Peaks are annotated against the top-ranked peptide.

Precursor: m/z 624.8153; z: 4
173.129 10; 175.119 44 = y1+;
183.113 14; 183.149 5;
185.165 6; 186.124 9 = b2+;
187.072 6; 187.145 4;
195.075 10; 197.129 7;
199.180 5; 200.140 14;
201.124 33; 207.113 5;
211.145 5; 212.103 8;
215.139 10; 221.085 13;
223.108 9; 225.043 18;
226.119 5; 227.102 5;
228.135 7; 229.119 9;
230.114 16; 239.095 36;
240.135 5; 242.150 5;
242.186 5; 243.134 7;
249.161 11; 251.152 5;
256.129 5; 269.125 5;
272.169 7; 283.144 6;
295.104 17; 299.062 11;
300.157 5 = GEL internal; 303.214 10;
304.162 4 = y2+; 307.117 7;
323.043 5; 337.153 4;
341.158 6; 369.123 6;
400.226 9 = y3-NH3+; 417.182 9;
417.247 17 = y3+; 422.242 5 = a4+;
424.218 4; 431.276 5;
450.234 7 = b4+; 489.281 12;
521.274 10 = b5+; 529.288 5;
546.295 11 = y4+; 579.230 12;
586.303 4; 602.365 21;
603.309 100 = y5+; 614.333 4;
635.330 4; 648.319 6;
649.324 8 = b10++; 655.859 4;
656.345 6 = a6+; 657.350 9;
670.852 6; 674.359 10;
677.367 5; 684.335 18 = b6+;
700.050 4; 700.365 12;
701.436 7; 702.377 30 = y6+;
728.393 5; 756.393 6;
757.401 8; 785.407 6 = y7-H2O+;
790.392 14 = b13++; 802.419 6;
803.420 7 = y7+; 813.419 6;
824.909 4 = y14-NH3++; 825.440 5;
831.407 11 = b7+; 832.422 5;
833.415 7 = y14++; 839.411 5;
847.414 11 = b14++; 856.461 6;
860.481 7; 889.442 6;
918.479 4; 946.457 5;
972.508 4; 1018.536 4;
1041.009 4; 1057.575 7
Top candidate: KGTYAYFYFRAPNNTVGELER - high
Calculated monoisotopic mass: 2495.2234 Da | Explained intensity: 35% | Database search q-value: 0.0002 | From protein: Small ribosomal subunit protein bS6 (rpsF, A0A0K2G8Z5) | Protein positions: 57-77 | Taxon: Nitrospira moscoviensis | Stretches of unproven order: K1-G2, T3-Y4, Y8-R10, A11-N13

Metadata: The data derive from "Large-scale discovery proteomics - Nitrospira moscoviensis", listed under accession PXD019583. Sample organism: Nitrospira moscoviensis. The sample: strain: M-1; genome: NZ_CP011801.1; material: cells; medium: NOB mineral salts medium with nitrite; setting: membrane bioreactor, steady state; extract: membrane protein fraction (DDM solubilised). Proteins were digested with trypsin. The measurements were made on Q Exactive.